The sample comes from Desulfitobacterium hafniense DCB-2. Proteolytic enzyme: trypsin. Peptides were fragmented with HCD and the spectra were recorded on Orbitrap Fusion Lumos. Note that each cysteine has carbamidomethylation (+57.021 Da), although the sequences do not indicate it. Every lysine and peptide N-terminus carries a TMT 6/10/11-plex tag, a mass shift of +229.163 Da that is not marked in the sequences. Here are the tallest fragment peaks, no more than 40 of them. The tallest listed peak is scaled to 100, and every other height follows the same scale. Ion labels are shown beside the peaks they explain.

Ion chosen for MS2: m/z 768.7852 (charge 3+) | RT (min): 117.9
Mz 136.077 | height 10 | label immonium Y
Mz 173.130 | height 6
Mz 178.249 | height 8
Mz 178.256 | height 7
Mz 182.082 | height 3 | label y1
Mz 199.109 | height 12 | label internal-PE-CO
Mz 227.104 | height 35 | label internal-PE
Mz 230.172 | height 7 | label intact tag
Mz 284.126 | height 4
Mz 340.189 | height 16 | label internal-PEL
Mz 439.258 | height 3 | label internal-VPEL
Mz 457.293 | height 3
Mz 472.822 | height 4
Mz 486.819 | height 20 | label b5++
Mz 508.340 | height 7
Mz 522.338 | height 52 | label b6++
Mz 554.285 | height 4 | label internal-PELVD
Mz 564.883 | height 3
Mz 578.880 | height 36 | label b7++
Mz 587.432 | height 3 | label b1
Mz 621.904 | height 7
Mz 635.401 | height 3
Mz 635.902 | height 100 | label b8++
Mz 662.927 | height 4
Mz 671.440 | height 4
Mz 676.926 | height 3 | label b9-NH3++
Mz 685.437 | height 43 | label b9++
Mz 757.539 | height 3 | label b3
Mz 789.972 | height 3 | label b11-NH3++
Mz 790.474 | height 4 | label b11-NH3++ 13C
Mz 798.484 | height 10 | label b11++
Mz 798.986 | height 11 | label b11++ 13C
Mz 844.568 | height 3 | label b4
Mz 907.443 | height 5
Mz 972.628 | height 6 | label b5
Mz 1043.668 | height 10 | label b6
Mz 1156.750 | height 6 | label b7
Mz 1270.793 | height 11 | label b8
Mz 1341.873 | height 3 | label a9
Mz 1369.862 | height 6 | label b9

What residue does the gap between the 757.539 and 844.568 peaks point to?
Subtraction gives 87.029, which matches the residue mass of serine (S) (87.032).

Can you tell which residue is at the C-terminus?
Tyrosine, i.e. Y.

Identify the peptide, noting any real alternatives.
KAVSQAINVPELVDSLY
Match confidence: very high, 99%

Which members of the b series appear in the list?
b1, b3, b4, b5, b6, b7, b8, b9 and b11.

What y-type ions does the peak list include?
y1.

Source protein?
4-phytase (Dhaf_0453, B8G1Z7), residues 307 to 323.

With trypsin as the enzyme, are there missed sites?
Number missed: 1, directly after K1.